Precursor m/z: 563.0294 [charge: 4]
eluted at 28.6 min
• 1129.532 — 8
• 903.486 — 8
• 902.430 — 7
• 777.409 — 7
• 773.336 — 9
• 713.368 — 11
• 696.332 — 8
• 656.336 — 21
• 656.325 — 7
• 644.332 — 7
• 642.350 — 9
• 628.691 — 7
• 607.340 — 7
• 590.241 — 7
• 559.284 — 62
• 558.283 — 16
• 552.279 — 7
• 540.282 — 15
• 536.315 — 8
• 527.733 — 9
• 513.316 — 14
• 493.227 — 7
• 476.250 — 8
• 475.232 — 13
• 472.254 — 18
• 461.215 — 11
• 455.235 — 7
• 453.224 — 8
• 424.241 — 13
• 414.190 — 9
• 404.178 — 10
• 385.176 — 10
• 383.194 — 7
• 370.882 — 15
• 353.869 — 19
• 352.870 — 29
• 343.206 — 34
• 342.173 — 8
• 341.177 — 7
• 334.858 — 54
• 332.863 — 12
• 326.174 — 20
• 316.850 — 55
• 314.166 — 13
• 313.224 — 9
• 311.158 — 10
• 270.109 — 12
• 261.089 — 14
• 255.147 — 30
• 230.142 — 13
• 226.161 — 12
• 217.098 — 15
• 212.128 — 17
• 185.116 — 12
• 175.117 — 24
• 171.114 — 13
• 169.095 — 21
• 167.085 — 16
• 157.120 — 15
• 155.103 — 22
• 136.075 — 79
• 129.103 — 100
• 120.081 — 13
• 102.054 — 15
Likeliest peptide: KAIEAEMEKQTYNGPSEAPR [90%]
PTMs: none
Monoisotopic mass: 2248.0794 Da
Matched intensity: 30%
Backbone bonds with an ion: 9 of 19
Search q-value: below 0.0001
Source protein: Acyl-CoA hydrolase (Cgl2586, Q8NMI7)
Position in protein: 161-180
Species: Corynebacterium glutamicum
What each peak is:
m/z 102.05: E immonium
m/z 136.08: Y immonium
m/z 175.12: y1
m/z 255.15: y2-NH3
m/z 313.22: b3
m/z 343.21: y3
m/z 472.25: y4
m/z 559.28: y5
m/z 642.35: b6
m/z 656.34: y6
m/z 696.33: y7-NH3
m/z 713.37: y7
m/z 902.43: b8

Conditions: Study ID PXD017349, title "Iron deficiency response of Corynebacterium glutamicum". The origin of the sample is Corynebacterium glutamicum ATCC 13032. Experimental condition: strain: ATCC 13032; genotype: wild type; material: cells; medium: glucose minimal medium; time: late exponential phase; treatment: regular iron; dose: 36 µM iron. Peptides were produced with trypsin as the protease. The experiment used TripleTOF 6600 as its mass spectrometer.